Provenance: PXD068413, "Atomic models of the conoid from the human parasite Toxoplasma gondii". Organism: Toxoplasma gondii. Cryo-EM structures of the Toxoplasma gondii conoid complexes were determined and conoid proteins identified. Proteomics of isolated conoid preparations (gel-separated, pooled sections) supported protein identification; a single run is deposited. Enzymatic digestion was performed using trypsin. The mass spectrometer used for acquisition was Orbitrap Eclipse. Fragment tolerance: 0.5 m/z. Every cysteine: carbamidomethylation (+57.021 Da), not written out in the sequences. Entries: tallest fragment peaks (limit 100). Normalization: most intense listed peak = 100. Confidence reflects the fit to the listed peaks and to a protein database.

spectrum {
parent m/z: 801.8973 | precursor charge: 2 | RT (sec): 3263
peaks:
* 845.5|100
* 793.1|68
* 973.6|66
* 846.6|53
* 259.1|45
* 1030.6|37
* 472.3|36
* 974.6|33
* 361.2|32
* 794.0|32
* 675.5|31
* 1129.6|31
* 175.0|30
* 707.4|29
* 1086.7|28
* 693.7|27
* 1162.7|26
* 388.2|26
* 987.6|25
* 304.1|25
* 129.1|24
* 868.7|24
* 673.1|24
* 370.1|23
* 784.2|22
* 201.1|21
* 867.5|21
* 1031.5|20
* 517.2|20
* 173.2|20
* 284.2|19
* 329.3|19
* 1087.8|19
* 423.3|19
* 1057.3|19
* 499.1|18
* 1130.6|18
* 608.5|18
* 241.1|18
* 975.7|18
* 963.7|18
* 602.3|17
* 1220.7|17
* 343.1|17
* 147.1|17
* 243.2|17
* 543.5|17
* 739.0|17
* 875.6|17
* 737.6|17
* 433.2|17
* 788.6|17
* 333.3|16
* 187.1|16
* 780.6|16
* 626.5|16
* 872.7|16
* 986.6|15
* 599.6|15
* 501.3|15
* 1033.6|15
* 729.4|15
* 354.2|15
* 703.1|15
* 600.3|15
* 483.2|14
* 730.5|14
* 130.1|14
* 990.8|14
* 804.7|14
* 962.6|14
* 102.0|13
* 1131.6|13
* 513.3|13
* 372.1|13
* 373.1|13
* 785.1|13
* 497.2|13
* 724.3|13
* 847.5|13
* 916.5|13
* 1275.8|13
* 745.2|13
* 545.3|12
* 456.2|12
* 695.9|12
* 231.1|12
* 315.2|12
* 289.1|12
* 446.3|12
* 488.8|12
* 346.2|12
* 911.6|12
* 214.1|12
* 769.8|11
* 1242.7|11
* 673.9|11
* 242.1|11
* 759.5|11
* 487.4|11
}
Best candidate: EEEELKGLLEEER (confidence 99%)
Mods: none
Error: +1.0 ppm
Cleavages seen: 11 of 12
Neutral mass: 1601.780 Da
Identified fragments:
845.5	y7+
793.1	p-H2O++
973.6	y8+
846.6	y7+ M+1
259.1	b2+
974.6	y8+ M+1
675.5	y5+
175.0	y1+
1086.7	y9+
388.2	b3+
304.1	y2+
673.1	y11++
370.1	b3-H2O+
517.2	b4+
1087.8	y9+ M+1
423.3	y7++
499.1	b4-H2O+
608.5	y10++
241.1	b2-H2O+
602.3	a5+
737.6	y12++
433.2	y3+
788.6	y6+
102.0	a1+
545.3	y4-NH3+
231.1	a2+
487.4	y8++